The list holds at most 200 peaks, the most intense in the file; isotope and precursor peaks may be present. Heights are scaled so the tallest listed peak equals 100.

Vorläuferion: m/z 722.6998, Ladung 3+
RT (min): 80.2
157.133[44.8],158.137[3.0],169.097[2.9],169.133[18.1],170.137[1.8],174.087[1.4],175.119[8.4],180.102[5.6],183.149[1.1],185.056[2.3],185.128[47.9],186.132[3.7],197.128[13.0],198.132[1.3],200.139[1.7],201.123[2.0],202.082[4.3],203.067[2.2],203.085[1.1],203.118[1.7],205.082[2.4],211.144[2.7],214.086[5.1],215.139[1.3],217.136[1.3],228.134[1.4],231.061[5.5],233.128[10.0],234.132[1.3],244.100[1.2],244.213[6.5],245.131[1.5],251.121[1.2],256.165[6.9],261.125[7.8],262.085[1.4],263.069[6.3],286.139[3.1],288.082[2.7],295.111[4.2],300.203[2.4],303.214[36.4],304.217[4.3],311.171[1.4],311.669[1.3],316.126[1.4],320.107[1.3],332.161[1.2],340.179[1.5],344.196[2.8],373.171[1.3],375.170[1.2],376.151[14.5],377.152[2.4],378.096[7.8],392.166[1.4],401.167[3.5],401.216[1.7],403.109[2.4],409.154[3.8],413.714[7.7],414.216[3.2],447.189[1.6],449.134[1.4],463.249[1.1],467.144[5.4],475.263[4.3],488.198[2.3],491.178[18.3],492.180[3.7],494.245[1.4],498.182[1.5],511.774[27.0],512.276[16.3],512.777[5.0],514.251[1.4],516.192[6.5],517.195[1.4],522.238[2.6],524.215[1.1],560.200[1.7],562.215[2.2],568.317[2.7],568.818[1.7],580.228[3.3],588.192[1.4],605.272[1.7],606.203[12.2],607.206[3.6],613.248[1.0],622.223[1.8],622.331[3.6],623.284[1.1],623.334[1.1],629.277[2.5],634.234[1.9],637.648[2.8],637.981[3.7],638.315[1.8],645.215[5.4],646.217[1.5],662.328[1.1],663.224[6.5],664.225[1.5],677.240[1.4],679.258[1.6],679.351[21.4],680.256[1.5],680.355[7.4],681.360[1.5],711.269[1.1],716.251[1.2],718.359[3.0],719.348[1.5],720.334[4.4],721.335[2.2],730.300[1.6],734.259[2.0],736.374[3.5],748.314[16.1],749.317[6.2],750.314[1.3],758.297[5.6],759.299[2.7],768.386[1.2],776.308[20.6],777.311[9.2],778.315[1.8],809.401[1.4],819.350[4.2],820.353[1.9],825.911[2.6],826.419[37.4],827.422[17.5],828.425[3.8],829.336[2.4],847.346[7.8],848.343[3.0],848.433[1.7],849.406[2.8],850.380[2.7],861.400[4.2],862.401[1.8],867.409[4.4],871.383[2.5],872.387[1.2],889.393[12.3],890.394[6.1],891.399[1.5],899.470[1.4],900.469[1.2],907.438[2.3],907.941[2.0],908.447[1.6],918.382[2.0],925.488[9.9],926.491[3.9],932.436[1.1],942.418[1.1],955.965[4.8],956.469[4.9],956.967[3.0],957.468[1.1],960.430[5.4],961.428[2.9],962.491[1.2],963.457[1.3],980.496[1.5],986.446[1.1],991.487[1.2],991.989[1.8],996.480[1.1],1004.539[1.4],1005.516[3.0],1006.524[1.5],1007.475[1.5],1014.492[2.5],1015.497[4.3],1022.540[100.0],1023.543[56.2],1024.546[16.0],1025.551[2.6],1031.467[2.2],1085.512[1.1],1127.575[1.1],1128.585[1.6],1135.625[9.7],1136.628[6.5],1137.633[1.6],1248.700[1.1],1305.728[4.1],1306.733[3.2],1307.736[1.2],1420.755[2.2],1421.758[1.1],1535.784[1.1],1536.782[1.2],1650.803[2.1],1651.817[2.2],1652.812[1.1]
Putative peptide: ALAPYDDDGLIPVFGFGDKR (near certain)
Monoisotopic mass: 2165.0793 Da; Precursor mass error: -0.8 ppm; Intensity explained: 71%; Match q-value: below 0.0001; Protein match: Copine, putative (EHI_163260, C4MBJ7); Protein's organism: Entamoeba histolytica; Observed mass: 2165.078 Da; Order taken from the database: A1-L2, G17-D18
Peak labels: a2 (157.133), a2 M+1 (158.137), int(AP) (169.097), int(PV-CO) (169.133), int(PV-CO) M+1 (170.137), y1 (175.119), int(IP-CO) (183.149), b2 (185.128), b2 M+1 (186.132), int(PV) (197.128), int(PV) M+1 (198.132), int(DD-CO) (203.067), int(IP) (211.144), int(DD) (231.061), int(PY-CO) (233.128), int(PY-CO) M+1 (234.132), b3 (256.165), int(PY) (261.125), int(DGL) (286.139), int(DDG) (288.082), y2 (303.214), y2 M+1 (304.217), y5²⁺ (311.669), int(APY) (332.161), y6²⁺ (340.179), int(PVF) (344.196), int(PYD) (376.151), int(PYD) M+1 (377.152), int(DDGL) (401.167), y3-NH3 (401.216), int(DDDG) (403.109), y7²⁺ (413.714), y7²⁺ M+1 (414.216), int(APYD) (447.189), y8²⁺ (463.249), y4 (475.263), int(PYDD) (491.178), int(PYDD) M+1 (492.180), y9²⁺ (511.774), y9²⁺ M+1 (512.276), y9²⁺ M+2 (512.777), y10²⁺ (568.317), y10²⁺ M+1 (568.818), int(PYDDD) (606.203), int(PYDDD) M+1 (607.206), y5 (622.331), y5 M+1 (623.334), y17³⁺ (637.648), y17³⁺ M+1 (637.981), y17³⁺ M+2 (638.315), y6-NH3 (662.328), int(PYDDDG) (663.224), int(PYDDDG) M+1 (664.225), y6 (679.351), y6 M+1 (680.355), y6 M+2 (681.360), y15²⁺ (825.911), y7 (826.419), y7 M+1 (827.422), y7 M+2 (828.425), a9 (890.394), a9 M+1 (891.399), y16²⁺ (907.438), y16²⁺ M+1 (907.941), y16²⁺ M+2 (908.447), b9 (918.382), y8 (925.488), y8 M+1 (926.491), y17²⁺ (955.965), y17²⁺ M+1 (956.469), y17²⁺ M+2 (956.967), y17²⁺ M+3 (957.468), y18²⁺ (991.487), y18²⁺ M+1 (991.989), y9-H2O (1004.539), y9-NH3 (1005.516), y9-NH3 M+1 (1006.524), y9 (1022.540), y9 M+1 (1023.543), y9 M+2 (1024.546), y9 M+3 (1025.551), b10 (1031.467), y10 (1135.625), y10 M+1 (1136.628), y10 M+2 (1137.633), y11 (1248.700), y12 (1305.728), y12 M+1 (1306.733), y12 M+2 (1307.736), y13 (1420.755), y13 M+1 (1421.758), y14 (1535.784), y14 M+1 (1536.782), y15 (1650.803), y15 M+1 (1651.817), y15 M+2 (1652.812)

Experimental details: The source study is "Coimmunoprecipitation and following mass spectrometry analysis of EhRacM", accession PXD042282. Source species: Entamoeba histolytica HM-1:IMSS. Recorded for this sample: strain: HM-1:IMSS; material: trophozoites; genotype: empty vector (pEhEx-HA mock); treatment: DSP crosslinking; medium: BIS medium; extract: anti-HA co-immunoprecipitation eluate. Enzyme: trypsin. Measurements were performed with Orbitrap Fusion Lumos as the instrument.